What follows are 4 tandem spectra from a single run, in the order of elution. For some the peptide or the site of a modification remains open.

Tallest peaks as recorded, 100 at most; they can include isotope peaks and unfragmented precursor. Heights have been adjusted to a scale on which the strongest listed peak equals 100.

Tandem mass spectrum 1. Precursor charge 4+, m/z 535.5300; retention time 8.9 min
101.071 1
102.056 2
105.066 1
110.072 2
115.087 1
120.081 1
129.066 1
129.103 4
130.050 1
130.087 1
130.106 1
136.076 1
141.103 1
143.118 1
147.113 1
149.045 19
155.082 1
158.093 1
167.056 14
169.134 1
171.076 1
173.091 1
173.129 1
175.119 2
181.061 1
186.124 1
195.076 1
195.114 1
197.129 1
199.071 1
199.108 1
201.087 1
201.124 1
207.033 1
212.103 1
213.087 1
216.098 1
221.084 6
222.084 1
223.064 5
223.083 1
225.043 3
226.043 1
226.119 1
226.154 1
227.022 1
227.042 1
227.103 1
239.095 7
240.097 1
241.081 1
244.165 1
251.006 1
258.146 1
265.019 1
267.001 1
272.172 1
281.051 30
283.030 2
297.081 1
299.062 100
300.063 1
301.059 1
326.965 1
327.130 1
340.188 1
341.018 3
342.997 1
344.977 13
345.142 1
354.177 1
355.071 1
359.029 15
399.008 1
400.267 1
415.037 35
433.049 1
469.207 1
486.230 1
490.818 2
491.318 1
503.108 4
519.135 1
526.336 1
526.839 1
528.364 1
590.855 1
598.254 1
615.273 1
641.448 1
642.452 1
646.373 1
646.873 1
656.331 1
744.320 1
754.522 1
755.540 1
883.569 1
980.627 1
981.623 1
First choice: KNQDEESQEAPELLKRPK, 0.60
Labelled peaks:
- y1-H2O, 129.103
- immonium E, 102.056
- y8++, 490.818
- y5, 641.448
- y8, 980.627
- y6, 754.522
- y4, 528.364
- y1-NH3, 130.087
- immonium Q, 101.071
- y8 isotope, 981.623
- y9++, 526.336
- y8++ isotope, 491.318
- y1, 147.113
- b4, 486.230
- y3, 400.267
- y7, 883.569
- y2, 244.165
- y1-H2O isotope, 130.106
- b2-NH3, 226.119
- b5, 615.273
- y10++, 590.855
- y11-NH3++, 646.373
- y5 isotope, 642.452
- b6, 744.320
- y2-H2O, 226.154
- y11-NH3++ isotope, 646.873
- b3-NH3, 354.177
- b5-NH3, 598.254
- y9++ isotope, 526.839
- b4-NH3, 469.207

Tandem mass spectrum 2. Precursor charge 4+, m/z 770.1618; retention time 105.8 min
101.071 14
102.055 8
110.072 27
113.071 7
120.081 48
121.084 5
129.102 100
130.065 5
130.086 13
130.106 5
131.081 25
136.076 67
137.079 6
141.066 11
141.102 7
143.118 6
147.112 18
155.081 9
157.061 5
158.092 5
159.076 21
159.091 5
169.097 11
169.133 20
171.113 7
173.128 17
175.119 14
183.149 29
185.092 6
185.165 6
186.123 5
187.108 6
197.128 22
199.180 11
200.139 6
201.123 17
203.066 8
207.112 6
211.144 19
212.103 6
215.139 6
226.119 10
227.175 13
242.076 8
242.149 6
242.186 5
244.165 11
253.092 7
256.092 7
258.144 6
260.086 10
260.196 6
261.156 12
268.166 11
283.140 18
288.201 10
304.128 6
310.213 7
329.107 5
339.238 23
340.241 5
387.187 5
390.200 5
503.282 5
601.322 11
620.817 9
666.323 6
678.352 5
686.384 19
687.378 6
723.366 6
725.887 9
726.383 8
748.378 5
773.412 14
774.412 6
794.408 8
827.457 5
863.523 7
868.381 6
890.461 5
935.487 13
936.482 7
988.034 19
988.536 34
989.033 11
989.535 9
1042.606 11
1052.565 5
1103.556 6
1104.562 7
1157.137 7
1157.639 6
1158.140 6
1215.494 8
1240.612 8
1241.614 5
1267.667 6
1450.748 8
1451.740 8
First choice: ASDGSFSLPLKPVISQPIHDSKSPGASNLK, 0.90
Matched intensity: 49%; Bond coverage: 11 of 29
Labelled peaks:
- y1-H2O, 129.102
- immonium F, 120.081
- y10, 988.536
- immonium H, 110.072
- a2, 131.081
- PLK internal, 339.238
- b2, 159.076
- b19++, 988.034
- y7, 686.384
- y1, 147.112
- immonium Q, 101.071
- y8, 773.412
- y1-NH3, 130.086
- b2-H2O, 141.066
- SDG internal, 260.086
- PGA internal, 226.119
- y12++, 620.817
- y10 isotope, 989.535
- y14++, 725.887
- y14, 1450.748
- y12, 1240.612
- y14++ isotope, 726.383
- SDG-H2O internal, 242.076
- y14 isotope, 1451.740
- b3-H2O, 256.092
- y22++, 1157.137
- PVI internal, 310.213
- b11 isotope, 1104.562
- y22++ 2nd isotope, 1158.140
- y8 isotope, 774.412
- b11, 1103.556
- y22++ isotope, 1157.639
- y5-NH3++, 258.144
- y2, 260.196
- immonium F isotope, 121.084
- y12 isotope, 1241.614
- PLK internal isotope, 340.241
- y2-H2O, 242.186
- y1-H2O isotope, 130.106
- PIHDSK internal, 678.352

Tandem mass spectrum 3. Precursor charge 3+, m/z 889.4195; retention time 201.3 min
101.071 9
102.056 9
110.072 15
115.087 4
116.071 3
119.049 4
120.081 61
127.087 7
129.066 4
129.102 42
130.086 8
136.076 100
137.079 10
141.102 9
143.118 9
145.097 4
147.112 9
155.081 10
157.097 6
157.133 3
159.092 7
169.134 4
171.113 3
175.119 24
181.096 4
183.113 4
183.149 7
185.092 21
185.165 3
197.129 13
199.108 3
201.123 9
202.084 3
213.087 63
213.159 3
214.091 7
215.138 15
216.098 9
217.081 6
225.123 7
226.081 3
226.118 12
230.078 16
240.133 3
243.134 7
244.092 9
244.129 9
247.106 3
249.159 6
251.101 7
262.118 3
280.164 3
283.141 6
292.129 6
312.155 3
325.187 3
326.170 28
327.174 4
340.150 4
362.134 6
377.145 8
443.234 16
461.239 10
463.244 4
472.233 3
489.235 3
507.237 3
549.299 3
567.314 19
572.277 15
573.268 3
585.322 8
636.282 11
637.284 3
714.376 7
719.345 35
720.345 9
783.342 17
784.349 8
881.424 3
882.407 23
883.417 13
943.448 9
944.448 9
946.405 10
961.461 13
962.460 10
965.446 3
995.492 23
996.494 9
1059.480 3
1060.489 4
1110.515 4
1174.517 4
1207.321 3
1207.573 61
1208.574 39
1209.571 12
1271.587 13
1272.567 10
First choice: ELDKVFNDYTAVPDLYFENAM[Oxidation]R, 0.99
Matched intensity: 61%; Bond coverage: 11 of 21
Labelled peaks:
- immonium Y, 136.076
- b10-H2O, 1207.573
- immonium F, 120.081
- b10-H2O isotope, 1208.574
- y6-CH4SO, 719.345
- PDL internal, 326.170
- y1, 175.119
- y8-CH4SO, 995.492
- y7-CH4SO, 882.407
- b5-H2O, 567.314
- y6, 783.342
- y4-CH4SO, 443.234
- a2, 215.138
- y5-CH4SO, 572.277
- y7-CH4SO isotope, 883.417
- y10, 1271.587
- b8, 961.461
- b10-H2O 2nd isotope, 1209.571
- y5, 636.282
- y7, 946.405
- immonium Y isotope, 137.079
- b8 isotope, 962.460
- b8-H2O, 943.448
- y8-CH4SO isotope, 996.494
- y6-CH4SO isotope, 720.345
- b8-H2O isotope, 944.448
- a1, 102.056
- y6 isotope, 784.349
- FND internal, 377.145
- b5, 585.322
- b2-H2O, 225.123
- b2, 243.134
- b6-H2O, 714.376
- y9-CH4SO, 1110.515
- b3-H2O, 340.150
- y8 isotope, 1060.489
- y9, 1174.517
- PDL internal isotope, 327.174
- y4, 507.237
- y8, 1059.480
- VPD internal, 312.155
- b8-H2O++, 472.233
- y5 isotope, 637.284
- PDLY internal, 489.235

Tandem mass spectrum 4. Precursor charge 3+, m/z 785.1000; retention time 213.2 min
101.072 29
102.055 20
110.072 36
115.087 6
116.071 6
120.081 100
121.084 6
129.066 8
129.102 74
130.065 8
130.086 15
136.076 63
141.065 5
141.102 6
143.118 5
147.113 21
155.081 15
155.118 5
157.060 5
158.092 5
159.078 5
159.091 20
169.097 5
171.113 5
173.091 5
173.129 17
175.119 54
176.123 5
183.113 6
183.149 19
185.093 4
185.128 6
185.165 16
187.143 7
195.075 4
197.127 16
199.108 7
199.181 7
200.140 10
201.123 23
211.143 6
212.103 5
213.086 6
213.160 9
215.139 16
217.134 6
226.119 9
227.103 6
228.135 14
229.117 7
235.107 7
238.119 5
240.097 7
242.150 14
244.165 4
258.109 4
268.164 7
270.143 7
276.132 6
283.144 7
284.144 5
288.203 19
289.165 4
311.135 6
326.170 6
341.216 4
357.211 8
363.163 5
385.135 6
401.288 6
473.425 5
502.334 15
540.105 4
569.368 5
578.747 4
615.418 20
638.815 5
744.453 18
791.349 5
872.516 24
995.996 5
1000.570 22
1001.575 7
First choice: IVKLDPGDDISSLQQEITILR, 0.90
Matched intensity: 28%; Bond coverage: 10 of 20
Labelled peaks:
- y1, 175.119
- immonium Q, 101.072
- y7, 872.516
- y8, 1000.570
- y5, 615.418
- immonium E, 102.055
- y2, 288.203
- y6, 744.453
- a2, 185.165
- y4, 502.334
- b2, 213.160
- KLD internal, 357.211
- y8 isotope, 1001.575
- LDP internal, 326.170
- y3, 401.288
- DPGD internal, 385.135
- b5, 569.368
- y1 isotope, 176.123
- y1-NH3, 158.092

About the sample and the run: Derived from Homo sapiens. Recorded for this sample: strain: HUVEC (primary human umbilical vein endothelial cells); material: endothelial cells; treatment: interleukin 1-beta; extract: cytoplasmic fraction; method: Q Exactive, data-dependent acquisition, label-free. Proteolytic enzyme: trypsin. Fragmentation technique: HCD.